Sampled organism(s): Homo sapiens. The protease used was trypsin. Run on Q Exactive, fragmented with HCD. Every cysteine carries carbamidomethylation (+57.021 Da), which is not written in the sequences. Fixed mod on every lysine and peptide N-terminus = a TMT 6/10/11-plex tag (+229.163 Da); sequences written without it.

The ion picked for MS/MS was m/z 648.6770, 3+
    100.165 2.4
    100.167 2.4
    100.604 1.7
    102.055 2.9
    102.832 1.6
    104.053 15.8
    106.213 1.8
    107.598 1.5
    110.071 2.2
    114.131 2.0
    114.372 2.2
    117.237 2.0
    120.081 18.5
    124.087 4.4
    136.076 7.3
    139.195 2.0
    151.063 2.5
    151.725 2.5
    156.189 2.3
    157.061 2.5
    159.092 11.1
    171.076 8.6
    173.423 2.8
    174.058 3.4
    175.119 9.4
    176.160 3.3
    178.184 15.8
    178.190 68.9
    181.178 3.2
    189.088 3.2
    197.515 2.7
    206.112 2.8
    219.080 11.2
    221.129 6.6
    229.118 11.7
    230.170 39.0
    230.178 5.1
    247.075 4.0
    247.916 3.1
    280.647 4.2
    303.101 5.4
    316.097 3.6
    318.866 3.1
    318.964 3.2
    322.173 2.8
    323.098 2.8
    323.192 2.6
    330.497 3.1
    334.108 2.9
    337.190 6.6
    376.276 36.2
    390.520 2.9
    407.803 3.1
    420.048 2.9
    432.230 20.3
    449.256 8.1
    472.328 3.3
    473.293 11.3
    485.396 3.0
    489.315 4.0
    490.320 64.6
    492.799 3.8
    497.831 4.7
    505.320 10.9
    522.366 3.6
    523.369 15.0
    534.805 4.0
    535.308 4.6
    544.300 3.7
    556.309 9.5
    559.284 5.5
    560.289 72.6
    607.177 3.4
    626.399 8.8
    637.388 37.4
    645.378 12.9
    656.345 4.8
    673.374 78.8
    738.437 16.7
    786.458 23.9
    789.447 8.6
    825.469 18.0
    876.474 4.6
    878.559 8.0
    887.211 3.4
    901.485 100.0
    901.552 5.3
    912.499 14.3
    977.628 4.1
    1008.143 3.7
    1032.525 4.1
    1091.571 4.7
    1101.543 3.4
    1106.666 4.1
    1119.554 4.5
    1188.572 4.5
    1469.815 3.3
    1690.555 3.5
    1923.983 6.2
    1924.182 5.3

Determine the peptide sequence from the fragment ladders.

The neutral mass of the precursor (m/z 648.6770, 3+) is 1943.009 Da.

Beginning at water plus a proton (19.018), read the y ions from the C-terminus:
y1 376.276: +357.258 = K(+229.16)
y2 490.320: +114.044 = N
y3 637.388: +147.068 = F
y4 738.437: +101.049 = T
y5 825.469: +87.032 = S
y6 912.499: +87.030 = S
Remaining mass between the last y ion and MH+: 1031.52 = an unread stretch

b series, N-terminal end first, starting from the mass of a proton (1.007):
b2 432.230: +431.223 = a gap consistent with A + M, or D + S, after taking off the terminal +229.16
b3 560.289: +128.059 = Q
b4 673.374: +113.085 = L/I
b5 786.458: +113.084 = L/I
b6 901.485: +115.027 = D
b7 1032.525: +131.040 = M
b8 1119.554: +87.029 = S

What the steps support is {431.223}QLLDMSSTFNK; they leave the rest open. L stands for leucine or isoleucine, which have the same mass.

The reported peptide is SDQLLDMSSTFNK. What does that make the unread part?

- [TMT6plex]-SD: calculated 431.222, observed 431.223
The peptide's calculated mass is 1943.008 Da.

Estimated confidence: 99%
Assigned peaks: b6 (901.49), b4 (673.37), b3 (560.29), y2 (490.32), cleaved tag (230.17), y3 (637.39), y1 (376.28), b5 (786.46), b2 (432.23), Imm-F (120.08), y5 (825.47), y4 (738.44), Imm-M (104.05), y6 (912.50), a4 (645.38), int(LD) (229.12), y2-NH3 (473.29), int(MS) (219.08), int(ST-H2O) (171.08), b4-NH3 (656.35), b8 (1119.55), b9-H2O (1188.57), b7 (1032.53), int(DM) (247.08), int(DMS-H2O) (316.10), b8-H2O (1101.54), int(ST) (189.09), int(DMS) (334.11)